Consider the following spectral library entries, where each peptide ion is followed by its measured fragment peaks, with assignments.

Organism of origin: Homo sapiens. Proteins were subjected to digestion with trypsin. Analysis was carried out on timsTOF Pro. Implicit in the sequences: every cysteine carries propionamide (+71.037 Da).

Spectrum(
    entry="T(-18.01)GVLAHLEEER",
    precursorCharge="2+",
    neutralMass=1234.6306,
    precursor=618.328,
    m_z=np.array([883.425, 812.392, 675.330, 562.248, 406.701, 353.220, 996.506, 498.761, 304.166, 433.206, 424.258, 561.318, 442.218, 325.225, 533.319, 240.135, 509.237, 803.444, 794.381, 866.403, 674.399, 709.321, 1034.504, 685.316, 641.276, 933.482, 1061.528, 544.241, 658.303, 610.322, 868.457, 980.480, 638.281, 609.316, 406.246, 795.366, 932.483, 693.359, 241.083, 305.162, 307.210, 424.700, 796.360, 409.204, 608.350, 322.190, 728.361, 451.225, 349.169, 594.799, 728.383, 287.139, 558.294, 589.280, 519.257, 777.349, 615.290, 885.420, 408.197, 490.746, 583.300, 1079.527, 352.201, 770.363, 485.751, 289.098, 933.507, 576.804, 1095.572, 898.449, 676.364, 728.327, 209.128, 380.246, 443.229, 481.227, 778.429, 413.281, 451.241, 548.315, 482.259, 646.403, 288.136, 379.229, 555.571, 918.474, 406.883, 490.234, 212.139, 398.169, 936.473, 399.243, 522.270, 813.367, 834.360, 917.471, 216.096, 818.382, 552.234, 1079.548]),
    RelativeIntensity=np.array([100, 100, 75, 45, 34, 32, 30, 20, 19, 17, 13, 12, 10, 10, 9, 9, 8, 7, 6, 5, 5, 4, 4, 4, 4, 4, 4, 4, 4, 3, 3, 3, 3, 3, 3, 3, 3, 3, 2, 2, 2, 2, 2, 2, 2, 2, 2, 2, 2, 2, 2, 2, 2, 2, 2, 2, 2, 2, 2, 2, 2, 2, 2, 2, 2, 2, 2, 2, 2, 2, 2, 2, 2, 2, 2, 2, 2, 2, 2, 2, 2, 2, 2, 1, 1, 1, 1, 1, 1, 1, 1, 1, 1, 1, 1, 1, 1, 1, 1, 1]),
    ion=["y7", "y6", "y5", "y4", "y6++", "b4", "y8", "y8++", "y2", "y3", "b5", "b6", "y7++", "a4", "a6", "b3", "int HLEE", "b8", "y6-H2O", "y7-NH3", "b7", "", "", "", "", "", "b10", "y4-H2O", "y5-NH3", "", "", "", "", "p-H2O++", "b5-H2O", "y6-NH3", "b9", "", "", "", "", "", "", "", "", "int LAH", "", "", "", "", "", "y2-NH3", "", "", "", "", "", "", "", "", "", "", "", "", "", "", "", "y10++", "y9", "", "", "", "", "", "", "", "", "", "", "", "", "a7", "", "", "", "", "", "", "a3", "", "", "", "b10-H2O++", "", "", "", "", "", "", ""]
)
Probability correct: 90%

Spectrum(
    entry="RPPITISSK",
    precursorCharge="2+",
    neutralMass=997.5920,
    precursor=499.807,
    m_z=np.array([575.315, 565.345, 650.435, 765.465, 678.429, 824.495, 852.490, 674.385, 901.473, 321.177, 325.151, 737.465, 464.296, 547.334, 765.375, 502.274, 842.499, 490.801, 870.508, 491.290, 745.447, 802.439, 675.371, 748.438, 633.418, 634.399, 434.260, 785.413, 521.320, 869.510, 606.410, 631.313, 807.469, 599.350, 828.380, 759.427, 734.388, 693.437, 747.450, 747.392, 744.393, 695.453, 661.319, 801.419, 788.427, 720.446, 548.320, 354.205, 476.242, 358.191, 492.279, 627.346, 802.403, 436.300, 834.494, 297.157, 367.126, 537.355, 488.235, 238.130, 409.244, 888.437, 645.350, 614.298, 342.186, 742.400, 333.203, 468.788, 268.135, 396.219, 605.330, 740.431, 760.393, 860.467, 387.199, 279.146, 419.275, 662.447, 527.218, 316.188, 477.795, 488.263, 657.303, 285.158, 523.264, 367.144, 453.742, 514.258, 582.374, 374.235, 251.074, 652.389, 834.478, 902.494, 523.324, 460.750, 256.169, 565.755, 639.404, 763.419]),
    RelativeIntensity=np.array([100, 99, 86, 78, 69, 68, 47, 43, 43, 42, 40, 40, 39, 34, 33, 31, 28, 26, 25, 24, 23, 19, 18, 18, 18, 16, 16, 15, 15, 14, 14, 13, 13, 13, 13, 13, 11, 11, 11, 10, 10, 10, 10, 10, 10, 9, 9, 9, 8, 8, 8, 8, 8, 8, 8, 8, 8, 8, 8, 8, 8, 7, 7, 7, 7, 7, 7, 7, 7, 7, 7, 7, 7, 7, 7, 7, 6, 6, 6, 6, 6, 6, 6, 6, 6, 6, 6, 6, 6, 6, 6, 6, 6, 6, 6, 6, 6, 6, 6, 6]),
    ion=["", "b5", "a6", "b7", "b6", "y8-H2O", "b8", "", "", "y3", "", "a7", "b4", "b5-H2O", "", "", "y8", "p-H2O++", "", "p-NH3++", "y7", "", "", "b7-NH3", "", "", "y4", "", "", "", "", "", "", "", "", "", "", "", "b7-H2O", "", "", "", "", "", "", "", "b5-NH3", "", "", "", "", "", "", "a4", "", "", "", "", "", "", "int PPIT", "", "", "", "", "", "b3-H2O", "", "", "", "", "", "", "", "", "", "", "", "", "y6-NH3++", "", "", "", "", "", "", "", "", "", "b7-H2O++", "", "", "b8-H2O", "", "", "", "", "", "", ""]
)
Probability correct: 99%

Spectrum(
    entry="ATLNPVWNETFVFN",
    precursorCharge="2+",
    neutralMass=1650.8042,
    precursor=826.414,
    m_z=np.array([280.130, 596.341, 628.309, 1108.540, 782.422, 1255.602, 973.478, 1273.617, 591.273, 555.277, 709.333, 1110.515, 400.223, 875.413, 497.262, 1127.551, 626.291, 379.199, 1126.545, 579.328, 759.339, 777.354, 526.266, 1372.705, 1056.454, 765.391, 1372.669, 728.357, 480.246, 580.318, 760.897, 487.257, 884.410, 873.453, 430.171, 679.298, 737.410, 857.404, 399.695, 635.293, 629.811, 874.403, 1014.615, 1074.506, 242.149, 247.149, 481.258, 809.422, 372.218, 435.165, 651.287, 747.319, 572.306, 812.439, 1056.492, 424.255, 1174.609, 268.166, 513.766, 579.313, 587.321, 596.262, 351.169, 763.411, 650.364, 530.250, 720.323, 545.774, 263.098, 1355.649, 244.171, 505.735, 760.333, 440.213, 648.795, 710.345, 879.445, 549.257, 853.375, 383.207, 627.315, 783.349, 836.364, 654.328, 813.457, 321.160, 312.175, 498.237, 856.395, 1273.643, 473.281, 495.255, 525.306, 1252.589, 532.243, 651.348, 1109.557, 715.316, 947.469, 988.473]),
    RelativeIntensity=np.array([100, 68, 62, 59, 55, 44, 43, 41, 40, 35, 34, 31, 30, 30, 28, 27, 27, 25, 25, 24, 24, 23, 22, 21, 21, 21, 20, 20, 19, 19, 19, 18, 18, 18, 18, 18, 18, 18, 17, 17, 17, 17, 16, 16, 16, 16, 16, 16, 16, 15, 15, 15, 15, 15, 15, 15, 15, 15, 15, 15, 15, 15, 15, 15, 14, 14, 14, 14, 14, 14, 14, 14, 14, 14, 14, 13, 13, 13, 13, 13, 13, 13, 13, 13, 13, 13, 13, 13, 13, 13, 13, 12, 12, 12, 12, 12, 12, 12, 12, 12]),
    ion=["y2", "b6", "", "b10-H2O", "b7", "b11-H2O", "", "b11", "", "", "", "", "b4", "", "", "b10 13C", "int PVWNE", "y3", "b10", "", "", "", "y4", "b12", "", "b7-NH3", "", "", "b5-NH3", "", "", "", "", "", "int WNE", "", "", "", "", "", "", "", "", "", "", "", "", "", "", "", "", "", "", "", "y8", "int LNPV", "", "b3-H2O", "", "b6-NH3", "", "", "", "", "", "", "", "", "y2-NH3", "b12-NH3", "", "", "", "", "", "", "b8-NH3", "", "y7-NH3", "int PVW", "y5", "", "", "", "", "", "", "", "", "", "", "", "", "y10", "", "", "", "", "", ""]
)
Probability correct: 99%

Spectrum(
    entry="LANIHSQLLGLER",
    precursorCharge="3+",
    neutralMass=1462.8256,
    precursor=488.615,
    m_z=np.array([474.268, 915.527, 587.350, 526.797, 675.880, 700.437, 640.363, 1052.587, 828.497, 764.403, 518.289, 631.853, 877.490, 517.790, 811.468, 417.240, 645.844, 693.369, 622.835, 746.407, 419.204, 582.254, 570.337, 365.190, 636.350, 304.163, 347.184, 366.176, 523.261, 445.615, 481.280, 736.410, 632.342, 747.398, 1036.573, 645.831, 1035.553, 403.601, 521.320, 409.244, 898.500, 651.322, 562.288, 583.337, 438.242, 667.875, 420.193, 702.347, 436.233, 631.262, 916.557, 588.330, 700.366, 444.657, 518.784, 494.234, 504.788, 375.236, 447.668, 563.260, 650.345, 755.457, 810.380, 790.558, 347.479, 470.696, 574.831, 421.167, 329.669, 320.178, 462.229, 470.266, 339.193, 401.287, 628.788, 439.224, 571.816, 841.495, 565.818, 1017.536, 374.703, 617.331, 637.344, 843.337, 481.717, 607.807, 1166.730, 233.142, 559.270, 580.287, 620.832, 1031.433, 467.244, 701.449, 787.310, 519.221, 436.123, 299.172, 425.251, 484.266]),
    RelativeIntensity=np.array([100, 87, 72, 70, 68, 48, 39, 36, 33, 30, 23, 21, 21, 16, 16, 15, 14, 12, 11, 11, 11, 11, 11, 11, 10, 10, 10, 10, 10, 9, 8, 8, 8, 8, 8, 8, 7, 7, 7, 7, 7, 7, 7, 7, 7, 7, 7, 7, 7, 6, 6, 6, 6, 6, 6, 6, 6, 6, 6, 6, 6, 6, 6, 6, 6, 6, 6, 5, 5, 5, 5, 5, 5, 5, 5, 5, 5, 5, 5, 5, 5, 5, 5, 5, 5, 5, 5, 5, 5, 5, 5, 5, 5, 5, 5, 5, 5, 4, 4, 4]),
    ion=["y4", "y8", "y5", "y9++", "y12++", "y6", "y11++", "y9", "y7", "b7", "y9-NH3++", "y11-NH3++", "b8", "y9-H2O++", "y7-NH3", "", "", "", "", "", "", "", "", "", "b6", "y2", "", "", "", "", "", "a7", "", "", "", "", "y9-NH3", "", "", "", "y8-NH3", "", "", "y10++", "", "", "", "", "int ANIH", "", "", "", "", "", "", "", "", "", "", "", "", "", "", "", "", "", "y10-NH3++", "", "", "", "", "", "", "", "", "", "", "", "", "", "", "", "", "", "", "", "", "", "", "", "", "", "", "", "", "", "", "b3", "", ""]
)
Probability correct: 99%

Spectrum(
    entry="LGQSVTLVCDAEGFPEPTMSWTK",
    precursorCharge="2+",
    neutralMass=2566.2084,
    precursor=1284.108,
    m_z=np.array([1076.505, 851.415, 850.405, 798.465, 521.277, 586.317, 1286.547, 1223.576, 699.399, 1277.116, 1291.636, 1491.701, 1139.515, 248.157, 654.388, 1087.530, 1275.112, 681.397, 770.475, 1066.534, 1088.510, 1288.614, 1292.101, 1286.161, 1293.158, 510.252, 688.336, 467.259, 467.278, 1275.012, 822.360, 999.943, 836.318, 1141.519, 282.182, 1139.820, 445.274, 1192.052, 804.413, 1276.337, 408.686, 521.322, 768.423, 293.118, 974.518, 1287.080, 299.174, 378.198, 1274.052, 1277.078, 1189.584, 435.237, 780.468, 1046.470, 1190.571, 454.268, 549.283, 1202.539, 608.335, 1062.513, 1078.568, 554.334, 670.319, 763.450, 1453.687, 867.450, 973.346, 1275.091, 884.403, 1231.056, 1291.657, 1295.213, 265.157, 401.293, 569.323, 1274.109, 775.375, 458.236, 595.382, 775.362, 1239.598, 582.321, 786.431, 682.202, 1082.021, 1383.745, 612.373, 1491.731, 652.311, 799.480, 805.349, 1113.089, 1368.630, 329.110, 1200.071, 878.434, 926.477, 1281.588, 1287.661, 1497.632]),
    RelativeIntensity=np.array([100, 84, 64, 51, 44, 35, 28, 28, 28, 27, 26, 24, 24, 23, 20, 19, 19, 19, 19, 17, 16, 16, 16, 16, 16, 16, 15, 15, 15, 15, 15, 15, 15, 14, 14, 14, 14, 14, 13, 13, 13, 13, 13, 13, 13, 13, 13, 13, 13, 13, 13, 12, 12, 12, 12, 12, 12, 12, 12, 12, 11, 11, 11, 11, 11, 11, 11, 11, 11, 11, 11, 11, 10, 10, 10, 10, 10, 10, 10, 10, 10, 10, 10, 10, 10, 10, 10, 10, 9, 9, 9, 9, 9, 9, 9, 9, 9, 9, 9, 9]),
    ion=["y9", "", "y7", "b8", "y4", "b6", "", "y10", "b7", "", "", "b14", "", "y2", "", "b10", "p-H2O++", "b7-H2O", "a8", "", "", "", "", "", "", "", "", "b5-H2O", "", "", "", "", "", "", "", "", "", "", "", "", "", "", "", "", "", "", "b3", "", "", "", "", "", "b8-H2O", "", "", "", "", "", "", "", "", "", "", "", "", "", "", "", "", "", "", "", "", "", "", "", "", "", "", "", "", "", "", "", "", "", "", "", "y5", "", "", "", "", "", "", "", "", "", "", ""]
)
Probability correct: 99%